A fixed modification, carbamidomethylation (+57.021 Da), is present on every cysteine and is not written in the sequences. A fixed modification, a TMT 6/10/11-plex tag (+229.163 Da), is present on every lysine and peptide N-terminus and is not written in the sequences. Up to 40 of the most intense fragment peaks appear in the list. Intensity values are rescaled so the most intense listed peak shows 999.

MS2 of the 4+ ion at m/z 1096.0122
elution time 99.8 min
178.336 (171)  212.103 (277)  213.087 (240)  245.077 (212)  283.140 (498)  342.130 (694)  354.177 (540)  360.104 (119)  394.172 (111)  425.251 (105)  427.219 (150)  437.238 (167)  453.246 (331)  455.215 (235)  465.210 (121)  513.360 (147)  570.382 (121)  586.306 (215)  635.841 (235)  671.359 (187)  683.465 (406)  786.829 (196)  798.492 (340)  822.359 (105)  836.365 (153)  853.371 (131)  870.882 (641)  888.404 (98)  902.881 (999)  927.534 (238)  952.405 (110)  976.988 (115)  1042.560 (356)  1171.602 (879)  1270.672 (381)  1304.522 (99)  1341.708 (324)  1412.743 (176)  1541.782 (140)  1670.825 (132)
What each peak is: y8 = 952.405, y16²⁺ = 902.881, b3 +LGL = 513.360, b4 +G = 570.382, b5 +I = 683.465, b6 +D = 798.492, b7 +E = 927.534, b8 +D = 1042.560, b9 +E = 1171.602, b10 +V = 1270.672, b11 +A = 1341.708, b12 +A = 1412.743, b13 +E = 1541.782, b14 +E = 1670.825, y8-CH4SO = 888.404, y12-CH4SO = 1304.522, y16-CH4SO²⁺ = 870.882, int(PN) = 212.103, int(PD) = 213.087, int(DE) = 245.077, int(PNA) = 283.140, int(PDE) = 342.130, int(PNAA) = 354.177, int(DED) = 360.104, int(EIPP) = 437.238, int(PNAAV) = 453.246, int(PDEI) = 455.215
Leading candidate: LGLGIDEDEVAAEEPNAAVPDEIPPLEGDEDASRM[Oxidation]EEVD, 0.90
Modifications: oxidation on M35; Molecular formula: C181[13C]4H291N44[15N]O75S; Monoisotopic mass: 4380.0165 Da; Explained intensity: 82%; Cleavages seen: 14 of 38; Taxon: Homo sapiens; Observed mass: 4380.020 Da; Order not fixed by the main ion series: L1-L3, P15-I23, P24-D31, A32-D39

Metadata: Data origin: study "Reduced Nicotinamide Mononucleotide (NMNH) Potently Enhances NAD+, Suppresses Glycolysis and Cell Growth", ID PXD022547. Taxon: Homo sapiens. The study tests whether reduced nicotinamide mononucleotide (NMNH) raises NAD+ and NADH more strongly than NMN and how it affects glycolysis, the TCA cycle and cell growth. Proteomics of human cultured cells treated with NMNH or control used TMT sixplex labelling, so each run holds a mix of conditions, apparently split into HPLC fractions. Peptides were generated by digestion with trypsin. Spectra from Orbitrap Fusion Lumos, fragmentation method HCD.